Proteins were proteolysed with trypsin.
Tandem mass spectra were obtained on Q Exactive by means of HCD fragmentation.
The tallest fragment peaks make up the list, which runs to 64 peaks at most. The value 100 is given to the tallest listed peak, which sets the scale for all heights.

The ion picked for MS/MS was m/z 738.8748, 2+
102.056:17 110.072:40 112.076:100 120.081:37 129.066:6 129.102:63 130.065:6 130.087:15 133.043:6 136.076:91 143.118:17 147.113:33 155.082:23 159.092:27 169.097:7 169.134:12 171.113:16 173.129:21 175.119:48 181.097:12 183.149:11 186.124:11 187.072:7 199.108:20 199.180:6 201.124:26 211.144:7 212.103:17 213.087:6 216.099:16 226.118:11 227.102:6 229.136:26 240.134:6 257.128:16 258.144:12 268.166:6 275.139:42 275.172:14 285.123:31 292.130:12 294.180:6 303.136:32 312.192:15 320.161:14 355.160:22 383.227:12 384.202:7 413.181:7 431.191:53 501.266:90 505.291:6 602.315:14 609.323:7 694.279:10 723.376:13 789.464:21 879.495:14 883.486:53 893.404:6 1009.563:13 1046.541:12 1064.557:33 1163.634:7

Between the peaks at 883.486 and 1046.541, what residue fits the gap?
The separation is 163.055, consistent with tyrosine (Y) at residue mass 163.063.

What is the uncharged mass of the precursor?
Neutral mass: 1475.735 Da; formula: (m/z − 1.00728) × 2.

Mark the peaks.
y1	147.113
y2	275.172
y4	501.266
y5	602.315
y8	883.486
y9	1046.541
b2	303.136
b3	431.191
y1-18	129.102
y1-17	130.087
y2-17	258.144
b2-18	285.123
b3-18	413.181
a1	112.076
a2	275.139
int. PA	169.097
int. TP-28	171.113
int. TP-18	181.097
int. TP	199.108
int. PE	227.102
int. YQ	292.130
int. LTP-18	294.180
int. LTP	312.192
int. PEQ	355.160
int. PALT	383.227
int. PALTPE	609.323
immonium E	102.056
immonium Y	136.076

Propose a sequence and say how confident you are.
(+42.01)-PYQYPALTPEQK [confident]

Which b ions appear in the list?
b2 and b3.

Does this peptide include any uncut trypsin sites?
None present.

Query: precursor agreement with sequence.
Calculated m/z 738.8721 implies an error of +3.7 ppm.